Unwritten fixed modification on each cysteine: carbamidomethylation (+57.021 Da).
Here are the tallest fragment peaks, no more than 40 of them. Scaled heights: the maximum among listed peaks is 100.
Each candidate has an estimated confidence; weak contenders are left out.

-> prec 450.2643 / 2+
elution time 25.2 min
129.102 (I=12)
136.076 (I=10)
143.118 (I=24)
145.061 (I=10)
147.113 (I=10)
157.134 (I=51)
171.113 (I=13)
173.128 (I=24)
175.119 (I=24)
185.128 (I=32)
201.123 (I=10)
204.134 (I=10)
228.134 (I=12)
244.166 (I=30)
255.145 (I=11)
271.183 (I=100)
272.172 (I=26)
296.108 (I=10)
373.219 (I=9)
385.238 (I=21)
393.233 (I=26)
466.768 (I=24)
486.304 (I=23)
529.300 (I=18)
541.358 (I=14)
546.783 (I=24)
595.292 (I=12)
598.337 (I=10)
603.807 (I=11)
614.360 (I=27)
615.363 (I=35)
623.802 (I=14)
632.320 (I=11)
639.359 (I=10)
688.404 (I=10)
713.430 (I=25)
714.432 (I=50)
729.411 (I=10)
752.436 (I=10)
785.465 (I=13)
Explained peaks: 147.113 is y1 +K, 244.166 is y2 +P, 529.300 is y5 +ADV, 729.411 is y7 +TV, 171.113 is b2 +GL, 129.102 is y1-H2O, 143.118 is a2
Proposed peptides:
1. GLTVADVPK - 0.90
Formula: C40H70N10O13
Calculated monoisotopic mass: 898.5124 Da
Mass error: +1.8 ppm
Intensity explained: 14%
Bond coverage: 4 of 8
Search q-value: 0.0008
Protein's organism: Bos taurus
Precursor neutral mass: 898.514 Da
Order taken from the database: G1-L2, T3-V4, A5-V7

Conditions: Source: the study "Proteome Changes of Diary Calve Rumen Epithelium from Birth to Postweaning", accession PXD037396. Sample organism: Bos taurus. Protease used: trypsin. Acquisition: HCD on Q Exactive HF.